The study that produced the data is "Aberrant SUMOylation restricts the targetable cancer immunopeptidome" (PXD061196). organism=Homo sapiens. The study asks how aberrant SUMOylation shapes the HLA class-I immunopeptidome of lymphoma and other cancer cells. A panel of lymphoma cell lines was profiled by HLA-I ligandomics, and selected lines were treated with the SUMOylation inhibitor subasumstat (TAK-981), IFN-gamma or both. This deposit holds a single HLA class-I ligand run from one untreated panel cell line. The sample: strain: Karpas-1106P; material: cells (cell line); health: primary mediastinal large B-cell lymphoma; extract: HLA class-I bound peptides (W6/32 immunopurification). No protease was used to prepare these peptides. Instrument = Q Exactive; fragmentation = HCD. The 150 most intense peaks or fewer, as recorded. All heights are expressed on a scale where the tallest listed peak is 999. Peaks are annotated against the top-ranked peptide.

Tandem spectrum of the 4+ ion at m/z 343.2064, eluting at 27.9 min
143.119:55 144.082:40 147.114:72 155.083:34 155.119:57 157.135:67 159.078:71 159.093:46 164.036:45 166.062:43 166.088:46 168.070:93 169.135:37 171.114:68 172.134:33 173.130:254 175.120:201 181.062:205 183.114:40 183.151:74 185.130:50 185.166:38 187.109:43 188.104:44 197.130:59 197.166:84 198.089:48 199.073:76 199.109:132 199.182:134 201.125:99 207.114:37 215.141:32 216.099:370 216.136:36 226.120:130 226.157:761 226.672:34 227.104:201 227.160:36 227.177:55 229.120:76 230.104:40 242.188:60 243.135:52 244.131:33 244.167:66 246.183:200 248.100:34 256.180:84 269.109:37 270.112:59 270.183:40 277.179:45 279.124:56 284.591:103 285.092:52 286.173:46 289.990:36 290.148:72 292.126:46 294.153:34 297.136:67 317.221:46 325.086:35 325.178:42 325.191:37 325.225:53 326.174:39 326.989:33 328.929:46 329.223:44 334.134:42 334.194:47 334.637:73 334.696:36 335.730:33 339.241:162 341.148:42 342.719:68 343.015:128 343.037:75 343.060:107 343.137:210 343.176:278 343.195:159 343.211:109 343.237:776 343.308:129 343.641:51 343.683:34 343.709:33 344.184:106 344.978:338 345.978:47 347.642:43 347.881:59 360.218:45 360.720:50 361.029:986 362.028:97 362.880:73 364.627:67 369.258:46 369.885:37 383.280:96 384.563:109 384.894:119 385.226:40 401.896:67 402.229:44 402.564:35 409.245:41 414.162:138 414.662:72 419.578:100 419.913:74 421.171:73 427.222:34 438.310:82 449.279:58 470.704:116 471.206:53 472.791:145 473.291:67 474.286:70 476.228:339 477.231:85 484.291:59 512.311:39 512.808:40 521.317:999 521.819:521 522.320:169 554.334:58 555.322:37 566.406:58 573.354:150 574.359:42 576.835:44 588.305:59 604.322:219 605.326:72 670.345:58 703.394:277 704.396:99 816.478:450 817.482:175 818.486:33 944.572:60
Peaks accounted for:
y1 +R	175.12
y2 +D	290.15
y3 +W	476.23
y4 +K	604.32
y5 +V	703.39
y6 +I	816.48
y7 +K	944.57
y7^2+	472.79
y8^2+ +P	521.32
y8^3+	347.88
y10^3+ +SQ	419.58
b2 +LS	201.13
b5 +QPK	554.33
y3-17^2+	230.10
y4-17^2+	294.15
y8-18^2+	512.31
y8-17^2+	512.81
y9-17^2+	576.84
b2-18	183.11
a2	173.13
internal-PKI	339.24
internal-PKIV	438.31
internal-PKIVK	566.41
imm(W)	159.09
y10^3+ iso1	419.91
y7^2+ iso1	473.29
y3 iso1	477.23
y8^2+ iso1	521.82
y8^2+ iso2	522.32
y4 iso1	605.33
y5 iso1	704.40
y6 iso1	817.48
y6 iso2	818.49
Best candidate: LSQPKIVKWDR (confidence 99%)
Modifications: none; Formula: C63H104N18O16; Theoretical neutral mass: 1368.7878 Da; Explained intensity: 32%; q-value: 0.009; Protein match: Beta-2-microglobulin (B2M, P61769); Species: Homo sapiens; Precursor neutral mass: 1368.796 Da